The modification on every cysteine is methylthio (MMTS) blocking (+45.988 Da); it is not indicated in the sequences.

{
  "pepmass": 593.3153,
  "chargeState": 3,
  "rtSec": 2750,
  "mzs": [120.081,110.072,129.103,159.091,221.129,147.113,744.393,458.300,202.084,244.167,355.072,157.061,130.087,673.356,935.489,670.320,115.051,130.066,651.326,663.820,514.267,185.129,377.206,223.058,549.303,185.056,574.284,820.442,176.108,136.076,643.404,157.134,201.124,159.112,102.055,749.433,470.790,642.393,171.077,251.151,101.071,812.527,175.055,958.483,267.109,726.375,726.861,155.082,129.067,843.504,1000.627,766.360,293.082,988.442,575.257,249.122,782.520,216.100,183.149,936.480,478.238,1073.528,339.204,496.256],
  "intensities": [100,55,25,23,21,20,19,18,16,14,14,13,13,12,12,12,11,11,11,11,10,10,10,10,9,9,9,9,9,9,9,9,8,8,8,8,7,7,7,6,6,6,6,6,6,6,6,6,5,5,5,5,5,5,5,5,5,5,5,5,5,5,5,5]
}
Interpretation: KADATSVAVDASISAFPK, very strong, 99%
Matched intensity: 35%
Backbone bonds with an ion: 9 of 17
Organism: Saccharomyces cerevisiae
Precursor neutral mass: 1776.924 Da
Order not shown by the fragments: K1-S6, S12-I13, S14-F16
Peaks accounted for: immonium F at 120.081, y1-H2O at 129.103, y1-NH3 at 130.087, y1 at 147.113, y2 at 244.167, y5 at 549.303, b6 at 574.284, b7 at 673.356, b8-H2O at 726.375, b8 at 744.393, y7 at 749.433, y9 at 935.489, b10 at 958.483

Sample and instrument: The biological source of the sample is Saccharomyces cerevisiae. Sample details: material: mitochondria; method: Orbitrap Exploris 480, DDA positive mode. Proteolytic enzyme: trypsin.